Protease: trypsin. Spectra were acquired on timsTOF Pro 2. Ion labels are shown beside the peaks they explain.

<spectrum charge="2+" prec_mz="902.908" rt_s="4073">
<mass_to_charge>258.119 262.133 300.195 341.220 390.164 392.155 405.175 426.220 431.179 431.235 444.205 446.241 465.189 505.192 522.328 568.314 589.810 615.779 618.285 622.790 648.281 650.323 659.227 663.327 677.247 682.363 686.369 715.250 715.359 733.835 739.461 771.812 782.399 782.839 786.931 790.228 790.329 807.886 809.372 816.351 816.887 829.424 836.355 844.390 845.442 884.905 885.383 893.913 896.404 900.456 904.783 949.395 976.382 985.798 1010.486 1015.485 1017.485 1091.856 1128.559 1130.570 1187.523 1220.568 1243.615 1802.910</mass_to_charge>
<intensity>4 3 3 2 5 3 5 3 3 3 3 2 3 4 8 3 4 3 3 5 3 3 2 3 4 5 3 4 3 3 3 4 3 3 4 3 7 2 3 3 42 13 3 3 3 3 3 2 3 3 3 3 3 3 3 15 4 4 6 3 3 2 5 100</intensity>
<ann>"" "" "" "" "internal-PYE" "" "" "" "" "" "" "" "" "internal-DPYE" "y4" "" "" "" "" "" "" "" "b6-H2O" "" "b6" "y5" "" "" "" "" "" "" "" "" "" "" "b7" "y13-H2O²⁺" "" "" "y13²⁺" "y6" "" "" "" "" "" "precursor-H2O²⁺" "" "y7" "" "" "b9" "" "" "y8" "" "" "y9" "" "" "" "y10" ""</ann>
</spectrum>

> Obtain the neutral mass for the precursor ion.
Subtract 1.00728 from the m/z and multiply the result by 2: 1803.801 Da.

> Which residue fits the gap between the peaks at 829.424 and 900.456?
The step is 71.032; alanine (A) has residue mass 71.037 and matches it.

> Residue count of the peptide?
It has 15 residues.

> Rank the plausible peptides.
  GDPYEDIDAFC(+57.02)IYVK (99%)

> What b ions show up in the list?
b6, b7 and b9.